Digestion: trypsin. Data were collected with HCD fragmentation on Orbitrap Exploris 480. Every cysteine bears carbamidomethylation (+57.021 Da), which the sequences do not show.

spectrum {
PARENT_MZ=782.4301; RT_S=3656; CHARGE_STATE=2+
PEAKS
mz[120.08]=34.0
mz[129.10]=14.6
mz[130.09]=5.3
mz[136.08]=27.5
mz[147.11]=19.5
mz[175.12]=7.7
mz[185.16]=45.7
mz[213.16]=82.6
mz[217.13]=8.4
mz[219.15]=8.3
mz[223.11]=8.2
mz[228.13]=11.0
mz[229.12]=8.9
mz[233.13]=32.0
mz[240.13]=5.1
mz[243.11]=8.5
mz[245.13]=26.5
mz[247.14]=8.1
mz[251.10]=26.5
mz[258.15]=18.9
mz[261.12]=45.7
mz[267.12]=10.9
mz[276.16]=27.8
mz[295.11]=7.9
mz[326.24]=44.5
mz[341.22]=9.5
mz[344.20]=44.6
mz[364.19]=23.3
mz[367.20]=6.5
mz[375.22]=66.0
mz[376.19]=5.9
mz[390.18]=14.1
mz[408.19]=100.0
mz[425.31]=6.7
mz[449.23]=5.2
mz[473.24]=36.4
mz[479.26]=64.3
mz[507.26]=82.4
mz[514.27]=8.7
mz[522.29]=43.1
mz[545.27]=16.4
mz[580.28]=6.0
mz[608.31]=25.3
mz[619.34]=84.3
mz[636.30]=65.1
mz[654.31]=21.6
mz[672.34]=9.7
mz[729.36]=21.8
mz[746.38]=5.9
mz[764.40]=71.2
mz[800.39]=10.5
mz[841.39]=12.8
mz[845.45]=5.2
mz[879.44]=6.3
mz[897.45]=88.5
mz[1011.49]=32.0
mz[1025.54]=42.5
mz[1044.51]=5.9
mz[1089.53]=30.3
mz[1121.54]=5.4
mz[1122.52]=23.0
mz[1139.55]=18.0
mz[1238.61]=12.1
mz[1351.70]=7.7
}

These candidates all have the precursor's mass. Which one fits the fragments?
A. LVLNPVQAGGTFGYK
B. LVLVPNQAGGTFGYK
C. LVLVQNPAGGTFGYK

C, i.e. LVLVQNPAGGTFGYK. b and y ions matched in the spectrum: 10 for A, 12 for B and 15 for C.

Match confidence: 99%
Fragment assignments:
- 897.45: y9
- 213.16: b2
- 185.16: a2
- 326.24: b3
- 120.08: Imm-F
- 1011.49: y10
- 136.08: Imm-Y
- 1122.52: y11-NH3
- 729.36: y7
- 147.11: y1
- 1139.55: y11
- 129.10: y1-H2O
- 1238.61: y12
- 800.39: y8
- 672.34: y6
- 341.22: internal LVQ
- 514.27: y4
- 1351.70: y13
- 425.31: b4
- 367.20: y3
- 879.44: y9-H2O
- 1121.54: y11-H2O
- 130.09: y1-NH3
- 449.23: y9 2+
Apparently also in the isolation window: SYLIPM[Oxidation]VVEQTNR (2+), giving y1 175.12, b2 251.10, b3 364.19, y6 746.38, y7 845.45, y9 1089.53